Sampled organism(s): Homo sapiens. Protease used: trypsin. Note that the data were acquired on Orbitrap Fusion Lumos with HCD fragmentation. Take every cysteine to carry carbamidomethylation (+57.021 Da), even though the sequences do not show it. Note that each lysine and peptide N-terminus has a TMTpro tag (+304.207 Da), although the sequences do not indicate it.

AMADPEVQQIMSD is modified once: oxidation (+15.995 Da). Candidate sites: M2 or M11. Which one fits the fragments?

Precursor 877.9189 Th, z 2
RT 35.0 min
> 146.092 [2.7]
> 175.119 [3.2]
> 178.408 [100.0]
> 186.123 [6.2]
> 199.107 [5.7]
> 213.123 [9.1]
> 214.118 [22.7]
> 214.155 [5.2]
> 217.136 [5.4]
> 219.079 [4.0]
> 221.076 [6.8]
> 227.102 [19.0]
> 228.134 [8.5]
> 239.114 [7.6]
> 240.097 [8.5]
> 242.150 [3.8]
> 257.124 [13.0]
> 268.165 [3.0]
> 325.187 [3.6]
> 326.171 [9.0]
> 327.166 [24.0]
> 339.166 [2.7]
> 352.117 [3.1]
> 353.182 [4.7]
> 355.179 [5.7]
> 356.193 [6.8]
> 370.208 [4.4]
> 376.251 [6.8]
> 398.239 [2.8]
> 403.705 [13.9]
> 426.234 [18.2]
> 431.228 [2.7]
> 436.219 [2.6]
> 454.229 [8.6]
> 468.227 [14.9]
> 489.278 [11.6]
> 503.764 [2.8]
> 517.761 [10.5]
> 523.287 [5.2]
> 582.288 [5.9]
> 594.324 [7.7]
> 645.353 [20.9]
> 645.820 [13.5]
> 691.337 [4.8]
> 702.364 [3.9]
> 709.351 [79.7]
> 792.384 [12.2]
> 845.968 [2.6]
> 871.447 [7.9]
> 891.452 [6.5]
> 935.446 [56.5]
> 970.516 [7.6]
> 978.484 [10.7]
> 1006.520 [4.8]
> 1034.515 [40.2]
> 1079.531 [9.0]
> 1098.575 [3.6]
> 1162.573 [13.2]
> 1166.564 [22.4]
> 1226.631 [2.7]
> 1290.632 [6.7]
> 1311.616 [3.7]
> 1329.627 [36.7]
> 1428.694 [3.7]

Compatible with b4+ at 709.351, b6+ at 935.446 and b7+ at 1034.515: M2. Not compatible: M11. Result: site M2, AM(ox)ADPEVQQIMSD.

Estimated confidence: 0.99
Peaks accounted for: 709.351 b4+, 935.446 b6+, 1034.515 b7+, 645.353 b4-CH4SO+, 1162.573 b8+, 326.171 internal PEV, 454.229 internal PEVQ, 871.447 b6-CH4SO+, 594.324 b3+, 970.516 b7-CH4SO+, 376.251 b1+, 356.193 internal VQQ, 221.076 y2+, 1290.632 b9+, 582.288 internal PEVQQ, 523.287 b2+, 691.337 b4-H2O+, 1006.520 a7+, 370.208 internal QQI, 1098.575 b8-CH4SO+, 352.117 y3+, 1226.631 b9-CH4SO+